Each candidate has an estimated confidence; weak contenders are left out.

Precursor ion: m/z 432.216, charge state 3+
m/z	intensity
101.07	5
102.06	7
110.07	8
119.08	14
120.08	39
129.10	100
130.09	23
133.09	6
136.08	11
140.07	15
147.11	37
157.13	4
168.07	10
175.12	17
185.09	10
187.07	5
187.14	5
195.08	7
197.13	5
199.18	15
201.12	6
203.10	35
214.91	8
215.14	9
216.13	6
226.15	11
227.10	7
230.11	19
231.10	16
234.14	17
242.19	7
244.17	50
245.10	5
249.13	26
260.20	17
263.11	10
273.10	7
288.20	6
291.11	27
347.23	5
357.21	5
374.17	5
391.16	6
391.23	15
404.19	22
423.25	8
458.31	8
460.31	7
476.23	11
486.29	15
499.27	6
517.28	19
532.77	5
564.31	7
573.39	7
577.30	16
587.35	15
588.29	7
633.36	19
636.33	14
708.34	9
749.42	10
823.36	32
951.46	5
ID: TELKDMGEFPK [0.99]
Formula: C57H91N13O19S; Intensity explained: 46%; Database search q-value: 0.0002; Order taken from the database: T1-E2, D5-M6, G7-E8
Marked peaks:
immonium E: 102.06
immonium F: 120.08
y(1)-H2O: 129.10
y(1)-NH3: 130.09
y(1): 147.11
a(2): 203.10
y(2)-H2O: 226.15
b(2): 231.10
y(2): 244.17
internal LKD: 357.21
internal EFP: 374.17
y(3): 391.23
y(8)²⁺: 476.23
y(9)²⁺: 532.77
y(5): 577.30
y(10)-H2O²⁺: 588.29
y(7): 823.36
y(8): 951.46

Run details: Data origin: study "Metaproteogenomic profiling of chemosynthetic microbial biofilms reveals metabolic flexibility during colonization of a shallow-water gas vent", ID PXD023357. Conditions of this sample: organism: microbial mat metagenome (Epsilon- and Gammaproteobacteria); material: filamentous microbial biofilm; setting: shallow-water marine gas vent, about 3 m depth; extract: total protein, Laemmli buffer and urea, in-gel trypsin digest; method: label-free nanoLC-MS/MS, C18, Q Exactive HF, data-dependent acquisition. Enzymatic digestion was performed using trypsin.